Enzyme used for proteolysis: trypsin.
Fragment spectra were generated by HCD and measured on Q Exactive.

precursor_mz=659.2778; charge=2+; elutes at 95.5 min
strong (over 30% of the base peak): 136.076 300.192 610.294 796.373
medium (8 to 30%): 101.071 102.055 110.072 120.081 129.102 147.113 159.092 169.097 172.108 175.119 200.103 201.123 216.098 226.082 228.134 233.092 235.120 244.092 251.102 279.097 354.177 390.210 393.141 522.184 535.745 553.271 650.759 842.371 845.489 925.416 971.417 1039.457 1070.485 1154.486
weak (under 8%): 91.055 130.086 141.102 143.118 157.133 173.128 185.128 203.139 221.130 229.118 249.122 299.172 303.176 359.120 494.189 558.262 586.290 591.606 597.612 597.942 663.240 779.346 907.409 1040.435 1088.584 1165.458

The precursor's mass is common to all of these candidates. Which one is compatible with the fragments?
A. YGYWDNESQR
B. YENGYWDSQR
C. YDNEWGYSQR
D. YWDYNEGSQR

Option: C; peptide: YDNEWGYSQR. Match counts for b and y ions: 4 for A, 4 for B, 12 for C and 4 for D.

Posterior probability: 99%
Marked peaks: 101.07 is imm(Q); 102.06 is imm(E); 136.08 is imm(Y); 159.09 is imm(W); 175.12 is y1; 216.10 is internal SQ; 226.08 is internal NE-H2O; 244.09 is internal NE; 251.10 is a2; 279.10 is b2; 303.18 is y2; 359.12 is internal DNE; 390.21 is y3; 393.14 is b3; 494.19 is a4; 522.18 is b4; 553.27 is y4; 610.29 is y5; 650.76 is parent-NH3(2+); 779.35 is y6-NH3; 796.37 is y6; 907.41 is y7-H2O; 925.42 is y7; 1039.46 is y8; 1154.49 is y9